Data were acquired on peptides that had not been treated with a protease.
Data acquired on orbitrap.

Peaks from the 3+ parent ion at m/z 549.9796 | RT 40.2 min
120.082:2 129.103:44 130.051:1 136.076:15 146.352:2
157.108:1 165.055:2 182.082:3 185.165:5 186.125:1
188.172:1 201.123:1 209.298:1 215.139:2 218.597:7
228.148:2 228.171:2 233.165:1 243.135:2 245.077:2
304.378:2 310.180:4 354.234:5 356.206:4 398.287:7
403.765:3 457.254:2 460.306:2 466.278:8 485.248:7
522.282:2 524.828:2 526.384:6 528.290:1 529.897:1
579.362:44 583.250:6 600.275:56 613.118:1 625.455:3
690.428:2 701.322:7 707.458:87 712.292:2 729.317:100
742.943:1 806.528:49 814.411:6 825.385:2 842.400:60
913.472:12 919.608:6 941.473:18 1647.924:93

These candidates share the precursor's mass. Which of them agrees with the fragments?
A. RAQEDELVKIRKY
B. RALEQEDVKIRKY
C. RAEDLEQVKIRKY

A fits best. Matched b and y fragment ions: 18 for A, 11 for B and 11 for C.

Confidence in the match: very high, 99%
Fragment ions:
m/z 182.08: y1
m/z 310.18: y2
m/z 466.28: y3
m/z 579.36: y4
m/z 707.46: y5
m/z 354.23: y5(2+)
m/z 806.53: y6
m/z 403.77: y6(2+)
m/z 919.61: y7
m/z 460.31: y7(2+)
m/z 524.83: y8(2+)
m/z 228.15: b2
m/z 356.21: b3
m/z 485.25: b4
m/z 600.28: b5
m/z 729.32: b6
m/z 842.40: b7
m/z 941.47: b8
m/z 690.43: y5-NH3
m/z 583.25: b5-NH3
m/z 712.29: b6-NH3
m/z 825.39: b7-NH3
m/z 457.25: a4
m/z 701.32: a6
m/z 814.41: a7
m/z 913.47: a8
m/z 1647.92: p
m/z 215.14: int(EL-CO)
m/z 228.17: int(VK)
m/z 243.14: int(EL)
m/z 245.08: int(ED)
m/z 398.29: int(KIR)
m/z 526.38: int(KIRK)
m/z 136.08: immonium Y